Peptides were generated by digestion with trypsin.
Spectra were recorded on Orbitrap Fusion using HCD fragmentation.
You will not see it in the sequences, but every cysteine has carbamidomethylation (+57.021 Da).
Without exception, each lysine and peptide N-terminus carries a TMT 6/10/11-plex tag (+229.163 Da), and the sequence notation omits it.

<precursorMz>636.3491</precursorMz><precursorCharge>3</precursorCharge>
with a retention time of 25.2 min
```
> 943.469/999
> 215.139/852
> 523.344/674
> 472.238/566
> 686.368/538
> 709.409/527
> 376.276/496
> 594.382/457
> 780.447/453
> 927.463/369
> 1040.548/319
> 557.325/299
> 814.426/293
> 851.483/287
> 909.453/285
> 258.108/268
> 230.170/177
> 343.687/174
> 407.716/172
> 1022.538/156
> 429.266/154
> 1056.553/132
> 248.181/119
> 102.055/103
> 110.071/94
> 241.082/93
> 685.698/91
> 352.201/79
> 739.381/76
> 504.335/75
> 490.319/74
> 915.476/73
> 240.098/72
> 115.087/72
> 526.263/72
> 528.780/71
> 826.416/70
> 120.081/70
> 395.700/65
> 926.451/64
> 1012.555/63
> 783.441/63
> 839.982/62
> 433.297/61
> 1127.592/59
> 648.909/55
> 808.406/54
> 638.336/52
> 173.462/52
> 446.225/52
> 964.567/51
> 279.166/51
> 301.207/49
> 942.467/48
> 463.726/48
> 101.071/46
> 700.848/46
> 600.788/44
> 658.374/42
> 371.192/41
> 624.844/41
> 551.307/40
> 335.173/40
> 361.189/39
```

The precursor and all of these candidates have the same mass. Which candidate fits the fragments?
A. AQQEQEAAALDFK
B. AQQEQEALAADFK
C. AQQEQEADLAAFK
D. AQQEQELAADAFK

AQQEQELAADAFK, option D. A count of matched b and y ions gives 9 for A, 12 for B, 10 for C and 15 for D.

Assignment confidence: very strong, 99%
Annotated peaks: 101.071 immonium Q, 102.055 immonium E, 120.081 immonium F, 230.170 whole tag, 240.098 QE-H2O internal, 258.108 QE internal, 301.207 b1, 371.192 QEL internal, 376.276 y1, 429.266 b2, 523.344 y2, 557.325 b3, 594.382 y3, 658.374 a4, 686.368 b4, 709.409 y4, 780.447 y5, 814.426 b5, 851.483 y6, 915.476 a6, 943.469 b6, 964.567 y7, 1056.553 b7, 1127.592 b8